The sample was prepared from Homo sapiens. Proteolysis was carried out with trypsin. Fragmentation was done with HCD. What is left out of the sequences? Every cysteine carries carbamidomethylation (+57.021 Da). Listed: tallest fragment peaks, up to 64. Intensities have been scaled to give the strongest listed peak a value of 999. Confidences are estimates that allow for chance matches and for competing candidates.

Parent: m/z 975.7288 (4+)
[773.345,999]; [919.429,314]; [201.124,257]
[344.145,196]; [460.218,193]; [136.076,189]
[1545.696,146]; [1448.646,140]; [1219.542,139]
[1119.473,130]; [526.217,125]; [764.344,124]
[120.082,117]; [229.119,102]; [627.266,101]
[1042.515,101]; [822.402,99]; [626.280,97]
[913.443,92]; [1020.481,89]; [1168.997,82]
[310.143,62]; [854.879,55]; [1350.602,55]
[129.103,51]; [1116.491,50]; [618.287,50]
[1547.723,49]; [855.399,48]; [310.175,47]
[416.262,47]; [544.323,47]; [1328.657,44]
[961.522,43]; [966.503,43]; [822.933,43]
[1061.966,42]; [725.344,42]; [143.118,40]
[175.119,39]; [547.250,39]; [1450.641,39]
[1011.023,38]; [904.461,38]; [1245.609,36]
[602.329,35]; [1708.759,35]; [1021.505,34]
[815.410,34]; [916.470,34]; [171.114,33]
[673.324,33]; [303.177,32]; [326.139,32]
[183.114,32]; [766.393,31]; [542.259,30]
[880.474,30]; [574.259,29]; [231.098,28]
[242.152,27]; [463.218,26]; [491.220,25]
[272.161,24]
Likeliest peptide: GLAEALQMEVKPYNVYITVAYPPDTDTPGFAEENR isolated at M+1
How sure: moderate
Other contenders: -
Marked peaks:
| m/z | ion |
|---|---|
| 120.08 | immonium F |
| 136.08 | immonium Y |
| 143.12 | a2 |
| 171.11 | b2 |
| 175.12 | y1 |
| 183.11 | internal TV-H2O |
| 201.12 | internal TV |
| 229.12 | internal EV |
| 242.15 | b3 |
| 272.16 | internal TVA |
| 310.14 | internal PPD |
| 460.22 | y8^2+ |
| 526.22 | internal PPDTD |
| 547.25 | y4 |
| 618.29 | y5 |
| 627.27 | internal PPDTDT |
| 764.34 | y14-H2O^2+ |
| 773.35 | y14^2+ |
| 854.88 | y15^2+ |
| 919.43 | y8 |
| 1011.02 | b18^2+ |
| 1020.48 | y9 |
| 1042.52 | b10 |
| 1219.54 | y11-NH3 |
| 1448.65 | y13 |
| 1545.70 | y14 |
| 1708.76 | y15 |